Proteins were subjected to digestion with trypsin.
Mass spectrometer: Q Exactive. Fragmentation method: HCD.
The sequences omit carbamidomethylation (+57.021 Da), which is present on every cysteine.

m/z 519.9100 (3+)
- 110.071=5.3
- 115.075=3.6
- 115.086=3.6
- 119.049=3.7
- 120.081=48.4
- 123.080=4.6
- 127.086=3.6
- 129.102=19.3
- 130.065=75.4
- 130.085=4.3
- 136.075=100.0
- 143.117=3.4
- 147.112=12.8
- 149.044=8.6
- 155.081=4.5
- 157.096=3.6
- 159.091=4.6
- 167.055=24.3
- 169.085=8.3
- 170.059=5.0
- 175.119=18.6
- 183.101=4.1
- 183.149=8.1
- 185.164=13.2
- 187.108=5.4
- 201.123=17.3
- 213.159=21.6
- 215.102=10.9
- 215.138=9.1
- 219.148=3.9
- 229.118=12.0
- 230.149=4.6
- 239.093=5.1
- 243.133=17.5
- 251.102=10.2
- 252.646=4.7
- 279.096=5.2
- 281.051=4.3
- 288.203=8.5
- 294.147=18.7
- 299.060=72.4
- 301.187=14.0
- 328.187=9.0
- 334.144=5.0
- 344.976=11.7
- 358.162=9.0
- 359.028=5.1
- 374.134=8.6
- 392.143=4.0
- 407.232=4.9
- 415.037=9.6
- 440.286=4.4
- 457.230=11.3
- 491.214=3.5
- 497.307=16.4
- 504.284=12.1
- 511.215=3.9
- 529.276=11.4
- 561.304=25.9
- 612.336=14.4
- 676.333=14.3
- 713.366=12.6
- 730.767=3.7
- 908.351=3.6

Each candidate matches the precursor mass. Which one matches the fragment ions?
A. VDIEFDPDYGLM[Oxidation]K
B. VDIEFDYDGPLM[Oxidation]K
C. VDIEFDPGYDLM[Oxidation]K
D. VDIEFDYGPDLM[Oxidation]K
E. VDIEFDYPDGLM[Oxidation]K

Final answer: B, VDIEFDYDGPLM[Oxidation]K.

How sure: secure
Peak annotations: 147.11 y1, 294.15 y2, 407.23 y3, 504.28 y4, 252.65 y4²⁺, 561.30 y5, 676.33 y6, 215.10 b2, 328.19 b3, 457.23 b4, 129.10 y1-H2O, 130.09 y1-NH3, 230.15 y2-CH4SO, 440.29 y4-CH4SO, 497.31 y5-CH4SO, 612.34 y6-CH4SO, 187.11 a2, 358.16 internal DIE, 374.13 internal EFD-H2O, 392.14 internal EFD, 120.08 F immonium, 136.08 Y immonium